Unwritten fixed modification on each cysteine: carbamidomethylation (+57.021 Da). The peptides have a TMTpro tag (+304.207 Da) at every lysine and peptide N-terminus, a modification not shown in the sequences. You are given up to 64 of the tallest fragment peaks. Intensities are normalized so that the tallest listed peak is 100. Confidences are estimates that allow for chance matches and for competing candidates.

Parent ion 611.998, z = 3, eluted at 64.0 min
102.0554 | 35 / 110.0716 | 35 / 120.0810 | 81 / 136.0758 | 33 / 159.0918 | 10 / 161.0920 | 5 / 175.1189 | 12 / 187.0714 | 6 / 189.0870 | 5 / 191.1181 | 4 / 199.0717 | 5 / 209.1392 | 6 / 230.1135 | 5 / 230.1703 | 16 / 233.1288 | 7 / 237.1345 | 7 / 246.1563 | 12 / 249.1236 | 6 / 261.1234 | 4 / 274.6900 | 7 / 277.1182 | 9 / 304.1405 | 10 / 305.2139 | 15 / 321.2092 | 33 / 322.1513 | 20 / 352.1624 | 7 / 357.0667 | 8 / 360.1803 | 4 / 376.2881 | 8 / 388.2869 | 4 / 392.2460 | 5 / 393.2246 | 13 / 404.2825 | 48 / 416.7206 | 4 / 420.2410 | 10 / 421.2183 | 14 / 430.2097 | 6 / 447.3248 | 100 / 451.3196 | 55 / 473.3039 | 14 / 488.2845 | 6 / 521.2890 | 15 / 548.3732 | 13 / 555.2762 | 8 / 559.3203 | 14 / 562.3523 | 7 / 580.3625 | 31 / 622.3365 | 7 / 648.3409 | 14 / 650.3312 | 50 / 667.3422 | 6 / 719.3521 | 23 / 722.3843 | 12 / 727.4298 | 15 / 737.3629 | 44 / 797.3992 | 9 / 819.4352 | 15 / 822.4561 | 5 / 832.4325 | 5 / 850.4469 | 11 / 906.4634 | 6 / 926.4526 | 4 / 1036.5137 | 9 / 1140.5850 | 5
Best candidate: SEESIEGAFEK
Confidence: firm, 99%
Modifications: only the fixed ones | Molecular formula: C68[13C]14H130N14[15N]4O28 | Theoretical neutral mass: 1832.9653 Da | Explained intensity: 42% | Bonds covered: 9 of 10 | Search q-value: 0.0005 | From protein: Protein CHAPERONE-LIKE PROTEIN OF POR1, chloroplastic (CPP1, Q9FN50) | Order not shown by the fragments: E6-G7
Peaks accounted for:
102.0554 Imm-E
120.0810 Imm-F
305.2139 cleaved tag
392.2460 b1
451.3196 y1
521.2890 b2
562.3523 y2-H2O
580.3625 y2
622.3365 a3
648.3409 y9-H2O²⁺
650.3312 b3
719.3521 b4-H2O
727.4298 y3
737.3629 b4
822.4561 a5
832.4325 b5-H2O
850.4469 b5
1036.5137 b7

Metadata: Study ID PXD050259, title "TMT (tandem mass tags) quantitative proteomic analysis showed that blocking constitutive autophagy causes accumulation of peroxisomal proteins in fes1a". The specimen is from Arabidopsis thaliana. Proteins were subjected to digestion with trypsin. The instrument was Q Exactive HF, and the fragmentation method was HCD.